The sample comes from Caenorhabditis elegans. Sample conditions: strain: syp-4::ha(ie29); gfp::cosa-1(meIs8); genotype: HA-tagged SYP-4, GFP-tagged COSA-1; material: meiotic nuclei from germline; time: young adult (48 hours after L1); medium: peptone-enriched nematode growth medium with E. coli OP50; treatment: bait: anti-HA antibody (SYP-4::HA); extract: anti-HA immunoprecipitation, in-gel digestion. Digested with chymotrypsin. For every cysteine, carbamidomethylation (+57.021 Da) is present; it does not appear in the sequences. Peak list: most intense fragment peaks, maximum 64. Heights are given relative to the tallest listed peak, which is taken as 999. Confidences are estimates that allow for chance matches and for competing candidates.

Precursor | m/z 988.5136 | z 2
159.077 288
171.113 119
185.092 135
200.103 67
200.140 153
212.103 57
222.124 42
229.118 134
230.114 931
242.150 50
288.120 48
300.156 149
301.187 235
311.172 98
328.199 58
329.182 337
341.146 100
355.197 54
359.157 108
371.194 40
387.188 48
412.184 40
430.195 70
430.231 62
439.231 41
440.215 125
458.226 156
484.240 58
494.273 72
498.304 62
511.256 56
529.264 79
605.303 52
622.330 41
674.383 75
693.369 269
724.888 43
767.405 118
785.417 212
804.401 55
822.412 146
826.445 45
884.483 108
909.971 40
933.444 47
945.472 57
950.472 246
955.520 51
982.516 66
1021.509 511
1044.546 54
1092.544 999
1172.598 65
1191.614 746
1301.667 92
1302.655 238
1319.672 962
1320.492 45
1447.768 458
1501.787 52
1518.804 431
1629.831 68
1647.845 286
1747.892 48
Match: SAAVEAKQVAAQEAQRATF - confident
Intensity explained: 88%
Cleavages seen: 14 of 18
Species: Caenorhabditis elegans
Order taken from the database: S1-A2, R16-F19
Interpreted peaks: 159.08 [b2], 171.11 [int(AV)], 200.10 [int(AQ)], 200.14 [int(AK)], 212.10 [b3-H2O], 229.12 [int(VE)], 230.11 [b3], 242.15 [int(AAV)], 300.16 [int(AVE)], 301.19 [a4], 311.17 [b4-H2O], 328.20 [int(AKQ)], 329.18 [b4], 371.19 [int(AAVE)], 430.23 [a5], 440.22 [b5-H2O], 458.23 [b5], 494.27 [y4], 511.26 [y9^2], 529.26 [b6], 605.30 [y5-NH3], 622.33 [y5], 693.37 [y6], 767.41 [b8-H2O], 785.42 [b8], 804.40 [y7-H2O], 822.41 [y7], 884.48 [b9], 933.44 [y8-NH3], 950.47 [y8], 955.52 [b10], 1021.51 [y9], 1092.54 [y10], 1191.61 [y11], 1301.67 [y12-H2O], 1302.66 [y12-NH3], 1319.67 [y12], 1447.77 [y13], 1501.79 [y14-NH3], 1518.80 [y14], 1629.83 [y15-H2O], 1647.85 [y15]